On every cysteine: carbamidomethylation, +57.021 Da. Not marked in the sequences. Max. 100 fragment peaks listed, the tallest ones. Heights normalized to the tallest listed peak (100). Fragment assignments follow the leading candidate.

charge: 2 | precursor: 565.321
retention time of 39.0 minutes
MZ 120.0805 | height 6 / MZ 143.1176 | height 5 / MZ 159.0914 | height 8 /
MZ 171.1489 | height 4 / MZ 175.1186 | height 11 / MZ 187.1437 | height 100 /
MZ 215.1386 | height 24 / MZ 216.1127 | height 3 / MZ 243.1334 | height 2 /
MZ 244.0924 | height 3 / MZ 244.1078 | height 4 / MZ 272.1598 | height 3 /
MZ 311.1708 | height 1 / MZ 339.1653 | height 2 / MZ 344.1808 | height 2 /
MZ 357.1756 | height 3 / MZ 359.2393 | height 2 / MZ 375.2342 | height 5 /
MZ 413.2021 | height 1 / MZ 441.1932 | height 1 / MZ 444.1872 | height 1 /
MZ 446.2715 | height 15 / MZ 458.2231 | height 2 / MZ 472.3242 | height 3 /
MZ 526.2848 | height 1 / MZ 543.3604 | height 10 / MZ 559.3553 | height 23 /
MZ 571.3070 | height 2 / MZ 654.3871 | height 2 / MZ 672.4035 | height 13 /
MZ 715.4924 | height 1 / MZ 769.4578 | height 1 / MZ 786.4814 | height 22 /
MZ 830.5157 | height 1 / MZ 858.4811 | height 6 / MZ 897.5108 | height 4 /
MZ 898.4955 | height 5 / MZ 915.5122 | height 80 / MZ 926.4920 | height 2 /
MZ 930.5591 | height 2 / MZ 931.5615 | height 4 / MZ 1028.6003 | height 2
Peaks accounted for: 187.1437 (a2) | 215.1386 (b2) | 672.4035 (y6) | 175.1186 (y1) | 543.3604 (y5) | 159.0914 (Imm-W) | 858.4811 (y7) | 244.1078 (int GW) | 216.1127 (int GW-CO) | 272.1598 (b3) | 472.3242 (y4) | 359.2393 (y3) | 654.3871 (y6-H2O) | 444.1872 (int GWEA)
Proposed peptides:
1. TLGWEALLAR | 0.99
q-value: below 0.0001
From protein: Serine/threonine-protein kinase N1 (PKN1, Q16512)
Protein positions: 876-885
Measured neutral mass: 1128.627 Da

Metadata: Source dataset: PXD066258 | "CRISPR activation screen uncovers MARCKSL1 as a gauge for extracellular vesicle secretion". Organism: Homo sapiens. The proteins were cleaved with trypsin. Peptide fragmentation: HCD.